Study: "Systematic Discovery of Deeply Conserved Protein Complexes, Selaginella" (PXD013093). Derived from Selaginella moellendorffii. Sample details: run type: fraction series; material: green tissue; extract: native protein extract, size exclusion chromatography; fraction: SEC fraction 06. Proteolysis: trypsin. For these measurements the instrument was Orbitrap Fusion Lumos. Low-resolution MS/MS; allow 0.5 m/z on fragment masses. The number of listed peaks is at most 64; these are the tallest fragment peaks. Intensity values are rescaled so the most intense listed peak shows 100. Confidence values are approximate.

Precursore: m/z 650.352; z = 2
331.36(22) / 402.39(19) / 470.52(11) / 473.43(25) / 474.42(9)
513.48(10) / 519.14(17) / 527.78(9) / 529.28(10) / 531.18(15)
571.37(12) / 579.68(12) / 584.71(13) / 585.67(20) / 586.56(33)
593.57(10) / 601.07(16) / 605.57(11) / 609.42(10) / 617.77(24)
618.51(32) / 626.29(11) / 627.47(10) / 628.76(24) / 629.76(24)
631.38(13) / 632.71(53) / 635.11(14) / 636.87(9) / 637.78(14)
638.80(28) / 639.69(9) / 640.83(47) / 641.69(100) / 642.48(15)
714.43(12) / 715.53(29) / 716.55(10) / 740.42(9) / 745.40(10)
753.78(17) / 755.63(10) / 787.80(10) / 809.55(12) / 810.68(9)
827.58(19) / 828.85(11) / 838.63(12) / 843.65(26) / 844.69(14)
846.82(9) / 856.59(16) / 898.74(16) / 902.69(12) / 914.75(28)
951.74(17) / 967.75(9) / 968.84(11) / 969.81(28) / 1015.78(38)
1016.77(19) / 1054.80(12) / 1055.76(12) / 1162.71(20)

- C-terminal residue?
  K = lysine.

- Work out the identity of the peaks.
  331.36 -> y3+, 513.48 -> b4+, 641.69 -> parent-H2O++, 755.63 -> b6+, 787.80 -> y7+, 838.63 -> b7-H2O+, 856.59 -> b7+, 902.69 -> y8+, 951.74 -> b8-H2O+, 969.81 -> b8+, 1015.78 -> y9+, 1016.77 -> y9+ M+1, 1162.71 -> y10+

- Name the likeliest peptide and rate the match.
  HFIDEITIPSK, 0.99

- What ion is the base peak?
  The peak at m/z 641.69 is parent-H2O++: the whole peptide after loss of water.